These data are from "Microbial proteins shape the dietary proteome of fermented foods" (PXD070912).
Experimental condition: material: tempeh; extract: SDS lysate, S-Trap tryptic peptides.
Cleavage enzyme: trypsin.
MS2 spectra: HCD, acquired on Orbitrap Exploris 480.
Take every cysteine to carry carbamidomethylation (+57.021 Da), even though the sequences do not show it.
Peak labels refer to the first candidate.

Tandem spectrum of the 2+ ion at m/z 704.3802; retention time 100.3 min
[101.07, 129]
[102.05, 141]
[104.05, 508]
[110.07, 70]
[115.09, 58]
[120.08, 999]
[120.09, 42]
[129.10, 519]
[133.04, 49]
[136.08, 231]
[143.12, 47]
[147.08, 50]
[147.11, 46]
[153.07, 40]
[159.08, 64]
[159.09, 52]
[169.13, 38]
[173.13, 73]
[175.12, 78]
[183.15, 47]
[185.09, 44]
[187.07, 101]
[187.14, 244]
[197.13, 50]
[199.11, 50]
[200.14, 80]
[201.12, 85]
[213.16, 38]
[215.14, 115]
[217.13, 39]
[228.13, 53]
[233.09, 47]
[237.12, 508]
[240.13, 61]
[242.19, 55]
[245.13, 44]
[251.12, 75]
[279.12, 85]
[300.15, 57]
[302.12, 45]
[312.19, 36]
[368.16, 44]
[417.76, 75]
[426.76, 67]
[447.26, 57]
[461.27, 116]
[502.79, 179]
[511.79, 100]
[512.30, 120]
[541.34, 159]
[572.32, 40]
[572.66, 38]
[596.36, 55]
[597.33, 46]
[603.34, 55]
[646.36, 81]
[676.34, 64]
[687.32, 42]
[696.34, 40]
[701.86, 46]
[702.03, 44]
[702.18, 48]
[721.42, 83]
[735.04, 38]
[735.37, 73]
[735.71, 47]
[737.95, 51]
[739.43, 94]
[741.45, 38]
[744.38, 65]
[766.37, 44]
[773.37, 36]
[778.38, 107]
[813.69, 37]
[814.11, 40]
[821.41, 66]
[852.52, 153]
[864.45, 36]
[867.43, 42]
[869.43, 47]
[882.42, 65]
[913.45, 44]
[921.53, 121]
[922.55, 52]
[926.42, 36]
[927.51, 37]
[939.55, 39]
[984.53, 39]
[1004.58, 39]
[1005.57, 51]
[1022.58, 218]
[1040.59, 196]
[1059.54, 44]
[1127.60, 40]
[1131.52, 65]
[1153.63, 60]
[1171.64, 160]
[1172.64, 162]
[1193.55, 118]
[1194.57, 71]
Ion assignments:
- 237.12: y2
- 368.16: y3
- 867.43: y8
- 187.07: b2
- 300.15: b3
- 541.34: b5
- 739.43: b7
- 852.52: b8
- 426.76: b8(2+)
- 939.55: b9
- 1040.59: b10
- 1171.64: b11
- 721.42: b7-H2O
- 417.76: b8-H2O(2+)
- 921.53: b9-H2O
- 461.27: b9-H2O(2+)
- 1022.58: b10-H2O
- 511.79: b10-H2O(2+)
- 512.30: b10-NH3(2+)
- 1153.63: b11-H2O
- 159.08: a2
- 173.13: int. LS-CO
- 187.14: int. TL-CO
- 197.13: int. TL-H2O
- 199.11: int. PT
- 201.12: int. LS
- 215.14: int. TL
- 233.09: int. TM
- 242.19: int. IK
- 251.12: int. MF-CO
- 279.12: int. MF
- 312.19: int. LPT
- 102.05: imm. E
- 104.05: imm. M
- 120.08: imm. F
- 1172.64: b11+i
Match: GEIKLPTLSTMFA - 99%
PTMs: none; Chemical formula: C64H106N14O19S; Calculated monoisotopic mass: 1406.7479 Da; Mass error: -1.5 ppm; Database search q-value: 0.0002